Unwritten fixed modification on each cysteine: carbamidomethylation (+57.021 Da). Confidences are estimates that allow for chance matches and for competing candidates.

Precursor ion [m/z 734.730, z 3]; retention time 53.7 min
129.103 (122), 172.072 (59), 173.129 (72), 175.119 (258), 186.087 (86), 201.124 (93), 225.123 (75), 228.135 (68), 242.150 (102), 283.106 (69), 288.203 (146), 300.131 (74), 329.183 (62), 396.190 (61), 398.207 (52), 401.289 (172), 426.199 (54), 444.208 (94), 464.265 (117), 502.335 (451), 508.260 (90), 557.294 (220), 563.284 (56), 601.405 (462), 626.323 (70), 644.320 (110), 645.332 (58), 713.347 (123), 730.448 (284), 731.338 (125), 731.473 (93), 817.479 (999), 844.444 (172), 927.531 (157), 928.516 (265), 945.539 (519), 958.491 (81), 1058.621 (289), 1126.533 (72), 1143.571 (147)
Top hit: KAEDLSSLNGQLQSEVTLLR at M+1
Assignment confidence: very likely, 90%
Modifications: none; Chemical formula: C93H161N27O34; Explained intensity: 89%; Backbone bonds with an ion: 16 of 19; Protein: Cyclic AMP-dependent transcription factor ATF-2 (ATF2, P15336); Species: Homo sapiens
Peak labels: [(175.119, "y1"), (288.203, "y2"), (401.289, "y3"), (502.335, "y4"), (601.405, "y5"), (730.448, "y6"), (817.479, "y7"), (945.539, "y8"), (1058.621, "y9"), (329.183, "b3"), (444.208, "b4"), (557.294, "b5"), (644.320, "b6"), (844.444, "b8"), (958.491, "b9"), (508.260, "b10++"), (1143.571, "b11"), (927.531, "y8-H2O"), (928.516, "y8-NH3"), (464.265, "y8-H2O++"), (426.199, "b4-H2O"), (713.347, "b7-H2O"), (1126.533, "b11-NH3"), (563.284, "b11-H2O++"), (172.072, "int. NG"), (173.129, "int. LS-CO"), (186.087, "int. GQ"), (201.124, "int. LS"), (228.135, "int. LN"), (242.150, "int. QL"), (300.131, "int. NGQ")]

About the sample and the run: The sample material stems from Homo sapiens. The peptides result from digestion with trypsin. Fragmentation: HCD.